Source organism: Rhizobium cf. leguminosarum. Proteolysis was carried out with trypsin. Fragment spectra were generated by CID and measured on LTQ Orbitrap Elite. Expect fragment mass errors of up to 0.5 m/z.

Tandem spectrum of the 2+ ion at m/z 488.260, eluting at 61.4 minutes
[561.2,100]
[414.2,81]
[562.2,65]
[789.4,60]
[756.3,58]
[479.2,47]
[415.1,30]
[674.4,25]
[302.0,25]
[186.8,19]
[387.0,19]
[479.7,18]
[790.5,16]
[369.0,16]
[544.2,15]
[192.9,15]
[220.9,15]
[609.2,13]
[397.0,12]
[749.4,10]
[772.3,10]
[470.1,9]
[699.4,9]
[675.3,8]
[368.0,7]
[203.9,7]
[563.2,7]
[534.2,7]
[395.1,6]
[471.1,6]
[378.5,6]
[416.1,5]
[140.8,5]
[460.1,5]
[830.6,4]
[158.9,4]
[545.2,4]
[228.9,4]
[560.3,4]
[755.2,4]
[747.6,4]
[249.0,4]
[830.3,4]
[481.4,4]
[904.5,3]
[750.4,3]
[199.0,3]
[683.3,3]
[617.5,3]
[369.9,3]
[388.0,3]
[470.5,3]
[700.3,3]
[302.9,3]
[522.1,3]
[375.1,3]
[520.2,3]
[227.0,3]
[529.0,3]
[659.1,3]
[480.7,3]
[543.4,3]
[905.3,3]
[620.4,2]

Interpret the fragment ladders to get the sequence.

With a charge of 2+, the precursor at m/z 488.260 amounts to 974.505 Da as a neutral molecule.

Reading the y ions from the C-terminus, with water plus a proton (19.018) as the start:
y2 203.9: +184.9 = tentatively A + N, or G + K/Q, order unknown
y4 414.2: +210.3 = tentatively L/I + P, order unknown
y5 561.2: +147.0 = F
y6 674.4: +113.2 = L/I
y7 789.4: +115.0 = D
y8 904.5: +115.1 = D
The whole peptide (MH+) lies 71.0 above the last y ion, matching A

With a proton (1.007) as the starting point, the b ladder from the N-terminus reads:
b? 186.8: +185.8 = tentatively W, or A + D, or E + G, or S + V, order unknown
b? 302.0: +115.2 = D
b? 659.1: +357.1 = a gap of unknown composition
b? 772.3: +113.2 = L/I
What remains between the final b ion and the whole peptide (MH+, less water)? 185.2 = tentatively A + N, or G + K/Q, order unknown

From b 659.1, y 414.2 and the neutral mass: 96.8 = P

These singly charged ions give only part of the sequence: ADDLFPL(184.9 Da). L is written for L/I.

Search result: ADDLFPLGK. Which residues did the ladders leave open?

Gap 184.9 -> GK (185.116)
The whole peptide comes to 974.507 Da, against 974.505 measured.

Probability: 0.99
Interpreted peaks: 158.9 a(2), 186.8 b(2), 203.9 y(2), 302.0 b(3), 397.0 b(4)-H2O, 414.2 y(4), 479.2 precursor-H2O^2, 534.2 a(5), 544.2 b(5)-H2O, 545.2 b(5)-H2O M+1, 561.2 y(5), 659.1 b(6), 674.4 y(6), 675.3 y(6) M+1, 772.3 b(7), 789.4 y(7), 790.5 y(7) M+1, 904.5 y(8), 905.3 y(8) M+1